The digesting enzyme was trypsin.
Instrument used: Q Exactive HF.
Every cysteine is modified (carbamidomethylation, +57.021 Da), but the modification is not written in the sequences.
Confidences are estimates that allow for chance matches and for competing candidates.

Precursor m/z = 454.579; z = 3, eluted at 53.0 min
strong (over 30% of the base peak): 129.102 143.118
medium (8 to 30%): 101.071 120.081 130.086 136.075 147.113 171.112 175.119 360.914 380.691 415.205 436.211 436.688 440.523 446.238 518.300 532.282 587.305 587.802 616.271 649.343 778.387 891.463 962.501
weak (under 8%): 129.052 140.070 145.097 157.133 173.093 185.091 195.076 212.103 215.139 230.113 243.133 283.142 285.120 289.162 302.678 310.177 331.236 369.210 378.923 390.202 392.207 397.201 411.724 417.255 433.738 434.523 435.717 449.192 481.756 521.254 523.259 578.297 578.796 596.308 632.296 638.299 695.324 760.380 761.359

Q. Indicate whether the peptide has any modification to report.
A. No, none to report.

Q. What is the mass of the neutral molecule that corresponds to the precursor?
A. Applying (m/z − 1.00728) × 3 yields 1360.715 Da.

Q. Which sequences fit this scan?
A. GIQTALEMTNRK (0.99)

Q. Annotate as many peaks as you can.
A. 147.113 is y1 +K, 417.255 is y3 +NR, 518.300 is y4 +T, 649.343 is y5 +M, 778.387 is y6 +E, 891.463 is y7 +L, 446.238 is y7++, 962.501 is y8 +A, 481.756 is y8++, 532.282 is y9++ +T, 596.308 is y10++ +Q, 171.112 is b2 +GI, 129.102 is y1-H2O, 130.086 is y1-NH3, 760.380 is y6-H2O, 761.359 is y6-NH3, 380.691 is y6-H2O++, 587.305 is y10-H2O++, 587.802 is y10-NH3++, 143.118 is a2, 145.097 is internal-TA-CO, 173.093 is internal-TA, 212.103 is internal-QT-H2O, 215.139 is internal-LE-CO, 230.113 is internal-QT, 243.133 is internal-LE, 101.071 is immonium Q

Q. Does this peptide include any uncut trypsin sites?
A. 1; cleavage was missed after R11.